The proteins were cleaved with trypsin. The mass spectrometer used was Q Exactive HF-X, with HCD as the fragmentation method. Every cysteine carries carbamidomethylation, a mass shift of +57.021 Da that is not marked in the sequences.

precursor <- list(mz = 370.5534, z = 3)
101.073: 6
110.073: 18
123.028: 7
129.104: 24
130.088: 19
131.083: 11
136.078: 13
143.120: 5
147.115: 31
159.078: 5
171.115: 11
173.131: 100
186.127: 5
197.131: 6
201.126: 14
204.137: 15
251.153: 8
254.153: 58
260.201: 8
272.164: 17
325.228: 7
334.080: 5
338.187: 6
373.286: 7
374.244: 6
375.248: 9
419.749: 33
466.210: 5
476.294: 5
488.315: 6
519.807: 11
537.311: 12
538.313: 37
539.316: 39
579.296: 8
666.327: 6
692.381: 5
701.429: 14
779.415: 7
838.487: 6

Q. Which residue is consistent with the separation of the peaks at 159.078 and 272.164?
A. Observed difference: 113.086. Matching residue: leucine or isoleucine (L/I). Residue mass: 113.084.

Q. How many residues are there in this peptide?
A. It has 10 residues.

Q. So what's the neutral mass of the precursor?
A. Result 1108.638 Da; calc: (m/z − 1.00728) × 3.

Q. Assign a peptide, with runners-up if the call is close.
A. ASLHNVDLIK
Match confidence: very high, 99%

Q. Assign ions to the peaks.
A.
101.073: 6 [unassigned]
110.073: 18 [imm H]
123.028: 7 [unassigned]
129.104: 24 [y1-H2O]
130.088: 19 [y1-NH3]
131.083: 11 [a2]
136.078: 13 [unassigned]
143.120: 5 [unassigned]
147.115: 31 [y1]
159.078: 5 [b2]
171.115: 11 [unassigned]
173.131: 100 [internal-SL-CO]
186.127: 5 [unassigned]
197.131: 6 [unassigned]
201.126: 14 [internal-SL]
204.137: 15 [unassigned]
251.153: 8 [internal-LH]
254.153: 58 [b3-H2O]
260.201: 8 [y2]
272.164: 17 [b3]
325.228: 7 [unassigned]
334.080: 5 [unassigned]
338.187: 6 [internal-SLH]
373.286: 7 [y3]
374.244: 6 [unassigned]
375.248: 9 [unassigned]
419.749: 33 [y7 2+]
466.210: 5 [internal-HNVD]
476.294: 5 [y8 2+]
488.315: 6 [y4]
519.807: 11 [y9 2+]
537.311: 12 [unassigned]
538.313: 37 [unassigned]
539.316: 39 [unassigned]
579.296: 8 [unassigned]
666.327: 6 [unassigned]
692.381: 5 [unassigned]
701.429: 14 [y6]
779.415: 7 [unassigned]
838.487: 6 [y7]

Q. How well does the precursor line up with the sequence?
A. Expected m/z 370.5486; deviation +12.9 ppm.

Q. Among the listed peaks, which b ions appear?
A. b2 and b3.